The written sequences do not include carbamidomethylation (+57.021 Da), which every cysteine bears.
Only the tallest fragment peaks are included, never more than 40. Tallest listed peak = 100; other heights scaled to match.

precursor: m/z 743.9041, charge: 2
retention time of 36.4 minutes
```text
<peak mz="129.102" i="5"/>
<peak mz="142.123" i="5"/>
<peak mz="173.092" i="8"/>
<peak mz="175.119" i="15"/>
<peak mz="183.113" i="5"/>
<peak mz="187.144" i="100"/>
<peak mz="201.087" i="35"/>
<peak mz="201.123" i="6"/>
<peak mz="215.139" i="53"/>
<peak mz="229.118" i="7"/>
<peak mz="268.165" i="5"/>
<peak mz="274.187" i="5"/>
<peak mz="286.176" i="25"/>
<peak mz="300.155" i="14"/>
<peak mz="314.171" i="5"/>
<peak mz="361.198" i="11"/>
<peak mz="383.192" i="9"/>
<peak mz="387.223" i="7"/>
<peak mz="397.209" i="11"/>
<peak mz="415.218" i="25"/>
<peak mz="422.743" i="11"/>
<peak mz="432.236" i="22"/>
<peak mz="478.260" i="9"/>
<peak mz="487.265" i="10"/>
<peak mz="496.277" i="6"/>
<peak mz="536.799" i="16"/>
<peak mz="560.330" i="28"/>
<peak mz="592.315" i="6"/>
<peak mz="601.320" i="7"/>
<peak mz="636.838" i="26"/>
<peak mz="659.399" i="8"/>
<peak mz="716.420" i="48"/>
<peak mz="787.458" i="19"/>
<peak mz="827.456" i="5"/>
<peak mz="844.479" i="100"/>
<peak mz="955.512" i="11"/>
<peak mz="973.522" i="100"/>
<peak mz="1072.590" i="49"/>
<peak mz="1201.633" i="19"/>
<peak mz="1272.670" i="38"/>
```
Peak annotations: 844.479 -> y8 | 187.144 -> a2 | 973.522 -> y9 | 215.139 -> b2 | 1072.590 -> y10 | 716.420 -> y6 | 1272.670 -> y12 | 201.087 -> internal-AE | 560.330 -> y4 | 636.838 -> y12²⁺ | 415.218 -> b4 | 286.176 -> b3 | 432.236 -> y3 | 1201.633 -> y11 | 787.458 -> y7 | 536.799 -> y10²⁺ | 175.119 -> y1 | 300.155 -> internal-AEV | 361.198 -> y2 | 422.743 -> y8²⁺ | 397.209 -> b4-H2O | 955.512 -> y9-H2O | 487.265 -> y9²⁺ | 478.260 -> y9-H2O²⁺ | 659.399 -> y5 | 173.092 -> internal-AE-CO | 229.118 -> internal-EV | 387.223 -> a4 | 601.320 -> y11²⁺ | 496.277 -> b5-H2O | 201.123 -> internal-EV-CO | 592.315 -> y11-H2O²⁺ | 268.165 -> b3-H2O | 314.171 -> internal-IAE | 827.456 -> y8-NH3
ID: TIAEVEGAGVKAWR
Estimated probability: 99%
Monoisotopic mass: 1485.7940 Da
Mass error: -0.2 ppm
Intensity explained: 97%
Backbone bonds with an ion: 12 of 13
Taxon: Homo sapiens
Measured neutral mass: 1485.794 Da
Stretches of unproven order: T1-I2

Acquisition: The sample under study is from Homo sapiens. The protease used was trypsin. The technique used to fragment the peptides was HCD.